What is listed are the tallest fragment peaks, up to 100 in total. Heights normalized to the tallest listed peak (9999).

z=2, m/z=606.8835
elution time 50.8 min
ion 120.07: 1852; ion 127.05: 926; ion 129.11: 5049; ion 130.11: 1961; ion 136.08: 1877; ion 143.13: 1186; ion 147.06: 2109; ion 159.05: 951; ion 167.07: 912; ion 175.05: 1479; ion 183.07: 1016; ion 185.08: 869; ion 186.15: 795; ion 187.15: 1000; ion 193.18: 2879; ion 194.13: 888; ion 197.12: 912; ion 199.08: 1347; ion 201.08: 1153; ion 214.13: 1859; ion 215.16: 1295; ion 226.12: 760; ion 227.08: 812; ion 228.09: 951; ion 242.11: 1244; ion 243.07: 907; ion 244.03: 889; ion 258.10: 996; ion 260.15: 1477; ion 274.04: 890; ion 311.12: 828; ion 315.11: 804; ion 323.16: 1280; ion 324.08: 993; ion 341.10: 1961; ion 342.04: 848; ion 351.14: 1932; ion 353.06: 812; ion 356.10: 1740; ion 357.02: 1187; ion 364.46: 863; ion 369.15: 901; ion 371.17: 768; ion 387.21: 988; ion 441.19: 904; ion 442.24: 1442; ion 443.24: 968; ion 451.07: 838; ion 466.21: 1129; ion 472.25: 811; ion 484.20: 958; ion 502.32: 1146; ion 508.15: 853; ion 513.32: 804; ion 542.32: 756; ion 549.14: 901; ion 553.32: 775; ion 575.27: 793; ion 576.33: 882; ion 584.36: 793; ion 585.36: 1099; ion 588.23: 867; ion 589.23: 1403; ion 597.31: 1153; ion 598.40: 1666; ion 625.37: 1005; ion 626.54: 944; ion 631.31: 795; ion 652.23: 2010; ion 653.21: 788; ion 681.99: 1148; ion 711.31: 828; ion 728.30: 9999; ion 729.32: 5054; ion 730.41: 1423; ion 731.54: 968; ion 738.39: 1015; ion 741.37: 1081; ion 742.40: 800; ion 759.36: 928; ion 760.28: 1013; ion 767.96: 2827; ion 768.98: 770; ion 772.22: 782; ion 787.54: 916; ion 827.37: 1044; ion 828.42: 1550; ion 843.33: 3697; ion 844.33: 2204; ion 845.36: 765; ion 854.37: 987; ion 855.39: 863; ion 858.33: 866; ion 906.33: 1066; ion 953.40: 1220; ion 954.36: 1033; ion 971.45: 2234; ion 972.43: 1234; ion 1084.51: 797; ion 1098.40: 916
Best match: KLQEEILVLK
Estimated confidence: very strong, 99%
Formula: C56H101N13O16 | Share of listed intensity explained: 23% | From protein: Leucine-rich repeat flightless-interacting protein 2 (A0A913YBF8) | Precursor neutral mass: 1211.752 Da | Order not shown by the fragments: none
Peak annotations:
147.06	y(1)
260.15	y(2)
472.25	y(4)
585.36	y(5)
843.33	y(7)
971.45	y(8)
1084.51	y(9)
242.11	b(2)
741.37	b(6)
371.17	b(6)^2
854.37	b(7)
953.40	b(8)
129.11	y(1)-18
341.10	y(3)-18
353.06	b(3)-17
214.13	a(2)
844.33	y(7) iso1
972.43	y(8) iso1

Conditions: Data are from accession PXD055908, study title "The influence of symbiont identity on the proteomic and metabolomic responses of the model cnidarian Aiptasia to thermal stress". Sample: Exaiptasia diaphana. Sample conditions: material: host tissue fraction (symbionts removed). The proteins underwent trypsin digestion. Instrument and fragmentation method: Orbitrap Fusion Lumos, HCD. Expect fragment mass errors of up to 0.5 m/z.